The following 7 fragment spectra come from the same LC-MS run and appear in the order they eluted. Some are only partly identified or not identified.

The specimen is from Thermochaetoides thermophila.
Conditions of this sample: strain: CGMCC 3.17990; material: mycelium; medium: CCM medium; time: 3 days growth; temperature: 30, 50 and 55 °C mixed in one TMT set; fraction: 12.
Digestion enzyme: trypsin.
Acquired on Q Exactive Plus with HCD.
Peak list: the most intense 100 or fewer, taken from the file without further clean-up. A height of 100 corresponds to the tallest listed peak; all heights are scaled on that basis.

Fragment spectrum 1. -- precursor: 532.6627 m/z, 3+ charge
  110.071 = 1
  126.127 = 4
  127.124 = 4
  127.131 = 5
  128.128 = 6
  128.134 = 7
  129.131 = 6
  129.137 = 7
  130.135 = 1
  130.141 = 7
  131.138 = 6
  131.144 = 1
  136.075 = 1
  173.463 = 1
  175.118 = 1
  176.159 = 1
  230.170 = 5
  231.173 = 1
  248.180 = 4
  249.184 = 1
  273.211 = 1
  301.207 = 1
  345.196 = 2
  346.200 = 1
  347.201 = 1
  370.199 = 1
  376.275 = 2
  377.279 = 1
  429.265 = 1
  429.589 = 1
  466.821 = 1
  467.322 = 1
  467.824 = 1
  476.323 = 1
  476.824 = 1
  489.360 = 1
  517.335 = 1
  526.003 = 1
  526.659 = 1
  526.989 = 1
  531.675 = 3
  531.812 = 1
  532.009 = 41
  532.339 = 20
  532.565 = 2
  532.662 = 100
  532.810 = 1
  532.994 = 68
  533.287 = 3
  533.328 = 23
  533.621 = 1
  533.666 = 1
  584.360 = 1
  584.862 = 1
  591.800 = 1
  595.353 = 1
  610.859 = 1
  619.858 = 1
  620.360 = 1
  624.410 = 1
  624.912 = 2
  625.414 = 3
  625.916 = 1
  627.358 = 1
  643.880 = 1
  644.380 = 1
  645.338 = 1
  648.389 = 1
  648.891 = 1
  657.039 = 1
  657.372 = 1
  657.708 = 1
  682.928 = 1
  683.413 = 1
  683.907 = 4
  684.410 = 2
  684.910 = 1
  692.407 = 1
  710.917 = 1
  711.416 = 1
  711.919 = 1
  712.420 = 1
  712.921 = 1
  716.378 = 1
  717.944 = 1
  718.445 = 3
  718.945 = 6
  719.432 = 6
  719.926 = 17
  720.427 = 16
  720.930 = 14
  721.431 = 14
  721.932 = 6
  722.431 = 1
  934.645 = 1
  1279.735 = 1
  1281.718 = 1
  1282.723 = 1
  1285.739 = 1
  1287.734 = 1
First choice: [TMT6plex]-AQSEAFK[TMT6plex]K[TMT6plex]
Est. probability: 80%
What each peak is: [(376.28, "y1 +K[TMT6plex]"), (476.32, "y4(2+) +AFK[TMT6plex]"), (584.36, "y6(2+) +SE"), (648.39, "y7(2+) +Q"), (301.21, "b1 +[TMT6plex]-A"), (429.27, "b2 +Q"), (645.34, "b4 +SE"), (716.38, "b5 +A"), (610.86, "b7(2+) +FK[TMT6plex]"), (273.21, "a1"), (526.66, "precursor-H2O(3+)"), (526.99, "precursor-NH3(3+)"), (532.66, "precursor(3+)"), (230.17, "tag ion"), (126.13, "reporter ion"), (127.12, "reporter ion"), (127.13, "reporter ion"), (128.13, "reporter ion"), (128.13, "reporter ion"), (129.13, "reporter ion"), (129.14, "reporter ion"), (130.14, "reporter ion"), (130.14, "reporter ion"), (131.14, "reporter ion"), (131.14, "reporter ion"), (231.17, "tag ion 13C"), (377.28, "y1 13C"), (476.82, "y4(2+) 13C"), (532.99, "precursor(3+) 13C"), (533.33, "precursor(3+) 13C2"), (533.67, "precursor(3+) 13C3"), (584.86, "y6(2+) 13C"), (648.89, "y7(2+) 13C")]

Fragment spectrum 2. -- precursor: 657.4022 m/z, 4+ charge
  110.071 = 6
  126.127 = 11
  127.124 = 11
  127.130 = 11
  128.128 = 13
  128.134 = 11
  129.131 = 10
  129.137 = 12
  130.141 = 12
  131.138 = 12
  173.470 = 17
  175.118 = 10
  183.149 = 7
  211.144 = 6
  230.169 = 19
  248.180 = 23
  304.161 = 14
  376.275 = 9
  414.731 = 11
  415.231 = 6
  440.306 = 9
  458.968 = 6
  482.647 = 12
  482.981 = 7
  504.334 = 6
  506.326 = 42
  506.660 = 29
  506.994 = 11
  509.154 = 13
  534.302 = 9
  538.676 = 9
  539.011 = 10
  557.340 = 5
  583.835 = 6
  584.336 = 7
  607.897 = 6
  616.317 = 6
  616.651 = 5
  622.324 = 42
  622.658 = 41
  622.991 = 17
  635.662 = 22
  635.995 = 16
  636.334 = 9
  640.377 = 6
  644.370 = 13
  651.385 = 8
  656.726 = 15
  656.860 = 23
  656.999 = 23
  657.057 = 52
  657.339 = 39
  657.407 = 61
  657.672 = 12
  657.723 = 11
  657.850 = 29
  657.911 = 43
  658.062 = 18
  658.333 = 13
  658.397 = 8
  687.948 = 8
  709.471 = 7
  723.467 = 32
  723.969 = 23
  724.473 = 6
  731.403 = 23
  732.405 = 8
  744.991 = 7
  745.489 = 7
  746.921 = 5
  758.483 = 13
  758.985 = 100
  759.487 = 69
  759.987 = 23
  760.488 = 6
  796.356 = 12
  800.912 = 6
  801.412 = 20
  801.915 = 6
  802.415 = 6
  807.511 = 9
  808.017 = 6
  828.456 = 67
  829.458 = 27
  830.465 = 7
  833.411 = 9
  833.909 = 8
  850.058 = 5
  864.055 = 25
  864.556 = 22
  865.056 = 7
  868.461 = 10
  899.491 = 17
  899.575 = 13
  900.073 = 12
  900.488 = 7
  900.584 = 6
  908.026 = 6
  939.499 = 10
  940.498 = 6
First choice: [TMT6plex]-K[TMT6plex]K[TMT6plex]LESTAAPIAPSSTLAPR picked at isotope +1
Est. probability: 99%
Theoretical neutral mass: 2624.5834 Da
Bonds covered: 10 of 18
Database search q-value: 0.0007
Species: Chaetomium thermophilum
What each peak is: [(175.12, "y1 +R"), (557.34, "y5"), (644.37, "y6 +S"), (731.40, "y7 +S"), (828.46, "y8 +P"), (414.73, "y8(2+)"), (899.49, "y9 +A"), (687.95, "b6(2+)"), (458.97, "b6(3+)"), (723.47, "b7(2+) +A"), (482.65, "b7(3+)"), (758.99, "b8(2+) +A"), (506.33, "b8(3+)"), (807.51, "b9(2+) +P"), (538.68, "b9(3+)"), (864.06, "b10(2+) +I"), (899.58, "b11(2+) +A"), (183.15, "int. PI-CO"), (211.14, "int. PI"), (230.17, "tag ion"), (126.13, "reporter ion"), (127.12, "reporter ion"), (127.13, "reporter ion"), (128.13, "reporter ion"), (128.13, "reporter ion"), (129.13, "reporter ion"), (129.14, "reporter ion"), (130.14, "reporter ion"), (131.14, "reporter ion"), (415.23, "y8(2+) 13C"), (482.98, "b7(3+) 13C"), (506.66, "b8(3+) 13C"), (506.99, "b8(3+) 13C2"), (539.01, "b9(3+) 13C"), (723.97, "b7(2+) 13C"), (724.47, "b7(2+) 13C2"), (732.41, "y7 13C"), (759.49, "b8(2+) 13C"), (759.99, "b8(2+) 13C2"), (760.49, "b8(2+) 13C3"), (808.02, "b9(2+) 13C"), (829.46, "y8 13C"), (830.47, "y8 13C2"), (864.56, "b10(2+) 13C"), (865.06, "b10(2+) 13C2"), (900.07, "b11(2+) 13C"), (900.49, "y9 13C")]

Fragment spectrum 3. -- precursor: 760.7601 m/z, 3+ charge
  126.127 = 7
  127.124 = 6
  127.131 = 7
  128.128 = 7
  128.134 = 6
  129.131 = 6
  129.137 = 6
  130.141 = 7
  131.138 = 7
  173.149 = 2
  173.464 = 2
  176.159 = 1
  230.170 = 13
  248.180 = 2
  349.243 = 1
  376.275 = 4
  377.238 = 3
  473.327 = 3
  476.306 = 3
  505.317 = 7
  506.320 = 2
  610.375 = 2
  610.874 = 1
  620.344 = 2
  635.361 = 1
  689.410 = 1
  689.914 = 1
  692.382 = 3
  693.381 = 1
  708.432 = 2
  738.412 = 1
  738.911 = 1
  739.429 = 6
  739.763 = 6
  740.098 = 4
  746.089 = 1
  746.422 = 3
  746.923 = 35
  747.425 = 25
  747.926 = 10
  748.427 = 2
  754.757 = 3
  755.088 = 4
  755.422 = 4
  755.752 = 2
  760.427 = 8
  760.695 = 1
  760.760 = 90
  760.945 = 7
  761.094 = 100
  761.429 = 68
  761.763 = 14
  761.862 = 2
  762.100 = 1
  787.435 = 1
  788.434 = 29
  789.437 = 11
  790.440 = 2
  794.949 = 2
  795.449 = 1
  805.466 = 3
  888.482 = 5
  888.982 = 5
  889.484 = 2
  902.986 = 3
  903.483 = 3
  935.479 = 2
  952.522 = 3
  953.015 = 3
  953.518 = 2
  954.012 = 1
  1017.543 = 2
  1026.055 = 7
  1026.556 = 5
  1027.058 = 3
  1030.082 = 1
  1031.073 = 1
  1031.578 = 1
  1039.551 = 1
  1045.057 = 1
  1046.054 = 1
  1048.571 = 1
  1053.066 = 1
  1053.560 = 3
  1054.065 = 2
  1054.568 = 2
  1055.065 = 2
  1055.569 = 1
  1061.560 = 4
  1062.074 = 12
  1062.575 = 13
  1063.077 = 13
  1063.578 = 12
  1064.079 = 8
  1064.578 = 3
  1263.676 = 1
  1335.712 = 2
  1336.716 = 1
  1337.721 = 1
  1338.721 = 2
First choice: no confident match

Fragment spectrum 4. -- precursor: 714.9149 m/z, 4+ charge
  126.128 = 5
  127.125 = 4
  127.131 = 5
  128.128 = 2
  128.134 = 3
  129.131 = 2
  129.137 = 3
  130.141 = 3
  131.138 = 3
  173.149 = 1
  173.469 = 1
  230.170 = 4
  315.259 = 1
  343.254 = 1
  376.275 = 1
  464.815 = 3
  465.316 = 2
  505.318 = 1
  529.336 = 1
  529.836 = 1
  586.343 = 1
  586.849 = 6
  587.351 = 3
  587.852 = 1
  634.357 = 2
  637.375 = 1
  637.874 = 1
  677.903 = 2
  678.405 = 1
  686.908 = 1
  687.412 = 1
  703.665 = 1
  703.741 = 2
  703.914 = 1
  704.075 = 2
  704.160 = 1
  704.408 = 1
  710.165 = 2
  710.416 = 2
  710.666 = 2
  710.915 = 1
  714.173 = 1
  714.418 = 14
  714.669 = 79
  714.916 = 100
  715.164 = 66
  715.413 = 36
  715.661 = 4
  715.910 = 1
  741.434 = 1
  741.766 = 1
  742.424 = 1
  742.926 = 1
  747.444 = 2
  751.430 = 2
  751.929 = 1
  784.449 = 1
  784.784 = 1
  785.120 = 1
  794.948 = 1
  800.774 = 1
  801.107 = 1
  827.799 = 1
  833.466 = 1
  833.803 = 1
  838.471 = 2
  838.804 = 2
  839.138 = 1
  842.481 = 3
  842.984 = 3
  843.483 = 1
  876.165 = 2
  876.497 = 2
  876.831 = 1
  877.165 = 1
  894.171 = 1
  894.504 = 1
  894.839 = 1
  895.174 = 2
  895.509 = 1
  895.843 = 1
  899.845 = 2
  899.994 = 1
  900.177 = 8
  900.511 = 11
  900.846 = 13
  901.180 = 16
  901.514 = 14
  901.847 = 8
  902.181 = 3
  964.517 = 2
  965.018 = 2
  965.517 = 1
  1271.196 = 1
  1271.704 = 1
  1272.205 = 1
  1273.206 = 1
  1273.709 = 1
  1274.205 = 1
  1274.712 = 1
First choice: [TMT6plex]-ILK[TMT6plex]DEDTVESYK[TMT6plex]IEEK[TMT6plex] picked at isotope +1
Est. probability: 99%
Theoretical neutral mass: 2854.6351 Da
Bonds covered: 13 of 15
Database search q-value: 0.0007
Species: Chaetomium thermophilum
What each peak is: [(376.28, "y1 +K[TMT6plex]"), (505.32, "y2 +E"), (634.36, "y3 +E"), (747.44, "y4 +I"), (677.90, "y7(2+) +SYK[TMT6plex]"), (742.42, "y8(2+) +E"), (842.48, "y10(2+) +TV"), (899.99, "y11(2+) +D"), (964.52, "y12(2+) +E"), (800.77, "y14(3+) +K[TMT6plex]D"), (838.47, "y15(3+) +L"), (343.25, "b1 +[TMT6plex]-I"), (464.82, "b4(2+) +LK[TMT6plex]D"), (529.34, "b5(2+) +E"), (586.85, "b6(2+) +D"), (637.38, "b7(2+) +T"), (686.91, "b8(2+) +V"), (751.43, "b9(2+) +E"), (794.95, "b10(2+) +S"), (703.74, "b12(3+) +YK[TMT6plex]"), (741.43, "b13(3+) +I"), (784.45, "b14(3+) +E"), (315.26, "a1"), (710.17, "precursor-H2O(4+)"), (710.42, "precursor-NH3(4+)"), (714.67, "precursor(4+)"), (230.17, "tag ion"), (126.13, "reporter ion"), (127.13, "reporter ion"), (127.13, "reporter ion"), (128.13, "reporter ion"), (128.13, "reporter ion"), (129.13, "reporter ion"), (129.14, "reporter ion"), (130.14, "reporter ion"), (131.14, "reporter ion"), (465.32, "b4(2+) 13C"), (529.84, "b5(2+) 13C"), (587.35, "b6(2+) 13C"), (587.85, "b6(2+) 13C2"), (637.87, "b7(2+) 13C"), (678.41, "y7(2+) 13C"), (687.41, "b8(2+) 13C"), (704.08, "b12(3+) 13C"), (704.41, "b12(3+) 13C2"), (710.67, "precursor-NH3(4+) 13C"), (710.92, "precursor-NH3(4+) 13C2"), (714.92, "precursor(4+) 13C"), (715.16, "precursor(4+) 13C2"), (715.41, "precursor(4+) 13C3"), (741.77, "b13(3+) 13C"), (742.93, "y8(2+) 13C"), (751.93, "b9(2+) 13C"), (784.78, "b14(3+) 13C"), (785.12, "b14(3+) 13C2"), (801.11, "y14(3+) 13C"), (838.80, "y15(3+) 13C"), (839.14, "y15(3+) 13C2"), (842.98, "y10(2+) 13C"), (843.48, "y10(2+) 13C2"), (965.02, "y12(2+) 13C"), (965.52, "y12(2+) 13C2")]

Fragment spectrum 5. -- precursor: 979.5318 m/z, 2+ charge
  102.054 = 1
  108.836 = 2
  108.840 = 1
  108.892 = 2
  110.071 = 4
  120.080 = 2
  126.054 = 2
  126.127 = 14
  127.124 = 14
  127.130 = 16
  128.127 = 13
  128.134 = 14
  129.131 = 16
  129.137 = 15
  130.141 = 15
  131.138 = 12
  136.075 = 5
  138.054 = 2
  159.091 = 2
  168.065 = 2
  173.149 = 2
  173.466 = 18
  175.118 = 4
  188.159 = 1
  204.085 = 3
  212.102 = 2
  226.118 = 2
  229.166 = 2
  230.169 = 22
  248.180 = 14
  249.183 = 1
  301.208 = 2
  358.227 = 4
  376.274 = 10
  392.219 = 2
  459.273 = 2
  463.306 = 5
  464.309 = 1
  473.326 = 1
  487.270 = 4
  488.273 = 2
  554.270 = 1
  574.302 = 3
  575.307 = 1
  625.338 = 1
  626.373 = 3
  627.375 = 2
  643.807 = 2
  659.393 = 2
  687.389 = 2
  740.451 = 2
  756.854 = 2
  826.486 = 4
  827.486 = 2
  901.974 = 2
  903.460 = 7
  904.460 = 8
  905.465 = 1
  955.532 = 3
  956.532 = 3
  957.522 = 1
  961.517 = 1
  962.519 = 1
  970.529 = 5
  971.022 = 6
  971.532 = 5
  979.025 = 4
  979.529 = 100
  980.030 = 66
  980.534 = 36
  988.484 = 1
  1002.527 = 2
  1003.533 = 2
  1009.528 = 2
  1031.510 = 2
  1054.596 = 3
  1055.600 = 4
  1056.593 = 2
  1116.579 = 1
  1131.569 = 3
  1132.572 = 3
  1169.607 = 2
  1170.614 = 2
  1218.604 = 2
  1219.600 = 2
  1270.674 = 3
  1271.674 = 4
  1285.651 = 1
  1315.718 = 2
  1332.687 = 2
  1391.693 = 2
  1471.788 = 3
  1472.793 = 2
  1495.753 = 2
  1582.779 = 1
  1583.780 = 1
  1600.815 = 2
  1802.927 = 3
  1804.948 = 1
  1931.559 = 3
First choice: [TMT6plex]-QESLTDVESLYSK[TMT6plex] picked at isotope +1
Est. probability: 99%
Theoretical neutral mass: 1956.0457 Da
Bonds covered: 11 of 12
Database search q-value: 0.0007
Species: Chaetomium thermophilum
What each peak is: [(376.27, "y1 +K[TMT6plex]"), (463.31, "y2 +S"), (626.37, "y3 +Y"), (826.49, "y5 +SL"), (955.53, "y6 +E"), (1054.60, "y7 +V"), (1270.67, "y9 +TD"), (358.23, "b1 +[TMT6plex]-Q"), (487.27, "b2 +E"), (574.30, "b3 +S"), (687.39, "b4 +L"), (903.46, "b6 +TD"), (1002.53, "b7 +V"), (1131.57, "b8 +E"), (1218.60, "b9 +S"), (459.27, "a2"), (659.39, "a4"), (979.03, "precursor(2+)"), (102.05, "E immonium"), (136.08, "Y immonium"), (230.17, "tag ion"), (126.13, "reporter ion"), (127.12, "reporter ion"), (127.13, "reporter ion"), (128.13, "reporter ion"), (128.13, "reporter ion"), (129.13, "reporter ion"), (129.14, "reporter ion"), (130.14, "reporter ion"), (131.14, "reporter ion"), (464.31, "y2 13C"), (488.27, "b2 13C"), (575.31, "b3 13C"), (627.38, "y3 13C"), (827.49, "y5 13C"), (904.46, "b6 13C"), (905.47, "b6 13C2"), (956.53, "y6 13C"), (979.53, "precursor(2+) 13C"), (980.03, "precursor(2+) 13C2"), (980.53, "precursor(2+) 13C3"), (1003.53, "b7 13C"), (1055.60, "y7 13C"), (1132.57, "b8 13C"), (1219.60, "b9 13C"), (1271.67, "y9 13C")]

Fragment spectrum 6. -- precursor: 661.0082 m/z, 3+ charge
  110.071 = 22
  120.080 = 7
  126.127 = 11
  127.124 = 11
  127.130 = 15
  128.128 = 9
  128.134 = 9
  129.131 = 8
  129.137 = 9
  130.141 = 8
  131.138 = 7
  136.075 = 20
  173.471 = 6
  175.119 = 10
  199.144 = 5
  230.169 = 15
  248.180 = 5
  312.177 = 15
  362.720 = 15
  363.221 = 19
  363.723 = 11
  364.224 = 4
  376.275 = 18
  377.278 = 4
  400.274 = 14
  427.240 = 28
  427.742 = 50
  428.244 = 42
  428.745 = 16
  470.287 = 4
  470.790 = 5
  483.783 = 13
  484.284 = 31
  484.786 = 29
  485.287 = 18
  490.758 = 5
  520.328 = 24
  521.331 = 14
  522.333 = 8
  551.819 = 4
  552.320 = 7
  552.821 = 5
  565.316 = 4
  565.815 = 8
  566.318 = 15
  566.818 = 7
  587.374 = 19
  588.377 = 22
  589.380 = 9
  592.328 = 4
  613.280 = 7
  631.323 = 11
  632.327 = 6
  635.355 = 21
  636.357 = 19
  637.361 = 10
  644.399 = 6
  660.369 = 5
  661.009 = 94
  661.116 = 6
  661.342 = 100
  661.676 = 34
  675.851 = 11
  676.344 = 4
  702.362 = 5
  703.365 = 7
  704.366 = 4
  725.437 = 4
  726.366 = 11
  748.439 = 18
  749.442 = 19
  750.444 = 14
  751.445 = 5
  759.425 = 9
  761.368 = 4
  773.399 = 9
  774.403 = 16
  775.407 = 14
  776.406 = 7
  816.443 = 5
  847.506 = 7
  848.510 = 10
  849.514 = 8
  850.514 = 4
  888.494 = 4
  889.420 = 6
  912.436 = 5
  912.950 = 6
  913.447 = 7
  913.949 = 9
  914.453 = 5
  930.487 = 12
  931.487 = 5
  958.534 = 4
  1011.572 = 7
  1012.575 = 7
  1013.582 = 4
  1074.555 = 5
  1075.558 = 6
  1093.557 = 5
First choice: [TMT6plex]-AGASDAALDALNAELATR and a sodium ion in place of a proton (+21.982 Da), position not fixed by the fragments
Est. probability: 40%
What each peak is: [(175.12, "y1 +R"), (774.40, "y7"), (958.53, "y9 +AL"), (675.85, "y13(2+)"), (631.32, "b5"), (702.36, "b6 +A"), (773.40, "b7 +A"), (661.01, "precursor(3+)"), (230.17, "tag ion"), (126.13, "reporter ion"), (127.12, "reporter ion"), (127.13, "reporter ion"), (128.13, "reporter ion"), (128.13, "reporter ion"), (129.13, "reporter ion"), (129.14, "reporter ion"), (130.14, "reporter ion"), (131.14, "reporter ion"), (632.33, "b5 13C"), (661.34, "precursor(3+) 13C"), (661.68, "precursor(3+) 13C2"), (775.41, "y7 13C"), (776.41, "y7 13C2")]

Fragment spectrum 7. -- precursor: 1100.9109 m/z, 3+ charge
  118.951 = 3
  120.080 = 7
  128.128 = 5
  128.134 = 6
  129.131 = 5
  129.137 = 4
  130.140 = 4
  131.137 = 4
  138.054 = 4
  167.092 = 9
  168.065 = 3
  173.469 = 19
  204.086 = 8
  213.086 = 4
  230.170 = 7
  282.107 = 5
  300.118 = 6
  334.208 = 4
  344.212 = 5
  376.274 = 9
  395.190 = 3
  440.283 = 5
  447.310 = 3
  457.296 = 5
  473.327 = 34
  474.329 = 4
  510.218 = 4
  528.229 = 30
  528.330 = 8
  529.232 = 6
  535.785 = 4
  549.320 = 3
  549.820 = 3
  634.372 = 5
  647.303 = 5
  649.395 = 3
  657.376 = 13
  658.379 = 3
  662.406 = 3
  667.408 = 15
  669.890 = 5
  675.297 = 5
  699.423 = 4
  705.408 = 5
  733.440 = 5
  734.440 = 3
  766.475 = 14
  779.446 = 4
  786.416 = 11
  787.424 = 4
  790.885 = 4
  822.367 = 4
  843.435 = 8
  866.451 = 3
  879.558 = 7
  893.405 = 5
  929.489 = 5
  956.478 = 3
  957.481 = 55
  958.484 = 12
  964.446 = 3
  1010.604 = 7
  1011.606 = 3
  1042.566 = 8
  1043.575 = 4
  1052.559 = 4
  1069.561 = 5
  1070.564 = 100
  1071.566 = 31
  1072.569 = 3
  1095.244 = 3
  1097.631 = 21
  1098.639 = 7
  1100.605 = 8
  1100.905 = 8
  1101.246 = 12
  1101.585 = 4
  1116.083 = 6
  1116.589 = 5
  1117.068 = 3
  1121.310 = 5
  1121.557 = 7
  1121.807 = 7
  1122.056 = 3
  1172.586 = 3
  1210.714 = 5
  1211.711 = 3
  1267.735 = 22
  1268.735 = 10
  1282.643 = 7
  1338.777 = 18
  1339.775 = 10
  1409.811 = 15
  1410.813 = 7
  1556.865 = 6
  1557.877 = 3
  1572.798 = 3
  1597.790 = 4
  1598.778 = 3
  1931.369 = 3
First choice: [TMT6plex]-NIAEEGNIPDSLDFFAAGLSMIVH[Carbamidomethyl]PK[TMT6plex]
Est. probability: 75%
What each peak is: [(376.27, "y1 +K[TMT6plex]"), (473.33, "y2 +P"), (667.41, "y3 +H[Carbamidomethyl]"), (334.21, "y3(2+)"), (766.48, "y4 +V"), (879.56, "y5 +I"), (440.28, "y5(2+)"), (1010.60, "y6 +M"), (1097.63, "y7 +S"), (549.32, "y7(2+)"), (1210.71, "y8 +L"), (1267.74, "y9 +G"), (634.37, "y9(2+)"), (1338.78, "y10 +A"), (669.89, "y10(2+)"), (1409.81, "y11 +A"), (705.41, "y11(2+)"), (1556.87, "y12 +F"), (1116.08, "y18(2+)"), (344.21, "b1 +[TMT6plex]-N"), (457.30, "b2 +I"), (528.33, "b3 +A"), (657.38, "b4 +E"), (786.42, "b5 +E"), (843.44, "b6 +G"), (957.48, "b7 +N"), (1070.56, "b8 +I"), (1282.64, "b10 +PD"), (1597.79, "b13 +SLD"), (649.40, "y3-H2O"), (1052.56, "b8-H2O"), (929.49, "a7"), (1042.57, "a8"), (1095.24, "precursor-NH3(3+)"), (1100.91, "precursor(3+)"), (213.09, "int. PD"), (282.11, "int. PDS-H2O"), (300.12, "int. PDS"), (528.23, "int. PDSLD"), (675.30, "int. PDSLDF"), (120.08, "F immonium"), (230.17, "tag ion"), (128.13, "reporter ion"), (128.13, "reporter ion"), (129.13, "reporter ion"), (129.14, "reporter ion"), (130.14, "reporter ion"), (131.14, "reporter ion"), (474.33, "y2 13C"), (529.23, "int. PDSLD 13C"), (549.82, "y7(2+) 13C"), (658.38, "b4 13C"), (787.42, "b5 13C"), (958.48, "b7 13C"), (1011.61, "y6 13C"), (1043.58, "a8 13C"), (1071.57, "b8 13C"), (1072.57, "b8 13C2"), (1098.64, "y7 13C"), (1101.25, "precursor(3+) 13C"), (1101.59, "precursor(3+) 13C2"), (1116.59, "y18(2+) 13C"), (1211.71, "y8 13C"), (1268.74, "y9 13C"), (1339.78, "y10 13C"), (1410.81, "y11 13C"), (1557.88, "y12 13C")]